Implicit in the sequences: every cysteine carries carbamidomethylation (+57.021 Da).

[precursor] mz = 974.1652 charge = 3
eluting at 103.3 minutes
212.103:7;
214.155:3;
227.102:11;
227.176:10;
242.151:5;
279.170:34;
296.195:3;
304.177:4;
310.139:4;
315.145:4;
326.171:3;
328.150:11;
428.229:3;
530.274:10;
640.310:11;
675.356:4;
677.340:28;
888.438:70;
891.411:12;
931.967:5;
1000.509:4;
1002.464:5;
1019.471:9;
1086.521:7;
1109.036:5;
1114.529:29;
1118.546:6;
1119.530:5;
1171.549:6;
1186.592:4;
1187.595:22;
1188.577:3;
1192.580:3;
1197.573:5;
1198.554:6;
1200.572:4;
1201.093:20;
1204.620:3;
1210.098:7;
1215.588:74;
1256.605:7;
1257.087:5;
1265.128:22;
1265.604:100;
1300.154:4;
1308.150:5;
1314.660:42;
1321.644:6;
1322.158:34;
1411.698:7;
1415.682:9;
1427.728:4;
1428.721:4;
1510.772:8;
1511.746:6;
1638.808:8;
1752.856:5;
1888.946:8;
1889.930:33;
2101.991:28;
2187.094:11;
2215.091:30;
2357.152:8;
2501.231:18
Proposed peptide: RFPEFPNPETPVVQGGHPDLWQILF (99%)
Modified residues: none
Formula: C139H198N34O36
Calculated mass: 2919.4708 Da
Share of listed intensity explained: 62%
Backbone bonds with an ion: 16 of 24
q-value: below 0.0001
Order not shown by the fragments: R1-F2, P3-E4, P6-N7, P8-E9, P11-V12, P18-D19, L24-F25
Peaks accounted for: 212.103 int. PN, 214.155 int. QI-CO, 227.102 int. PE, 227.176 int. IL, 242.151 int. QI, 279.170 y2, 296.195 int. PVV, 304.177 b2, 310.139 int. PET-H2O, 315.145 int. WQ, 326.171 int. PDL, 328.150 int. PET, 428.229 int. LWQ, 530.274 b4, 640.310 int. PDLWQ, 677.340 b5, 888.438 b7, 1114.529 b9, 1187.595 y21-NH3++, 1192.580 b21-NH3++, 1197.573 b10-H2O, 1198.554 b10-NH3, 1201.093 b21++, 1215.588 b10, 1256.605 b22-NH3++, 1265.128 b22++, 1300.154 y23-H2O++, 1321.644 b23++, 1411.698 b12, 1510.772 b13, 1638.808 b14, 1752.856 b16, 1889.930 b17, 2101.991 b19, 2187.094 a20, 2215.091 b20

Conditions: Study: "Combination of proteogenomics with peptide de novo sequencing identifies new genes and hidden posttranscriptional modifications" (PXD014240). Organism: Sordaria macrospora. Recorded for this sample: strain: R19027 (wild type); genotype: wild type; genome: PRJNA391581; material: mycelium; time: 7 days; medium: BMM liquid medium; method: trypsin digestion, pH 8. Enzyme: trypsin.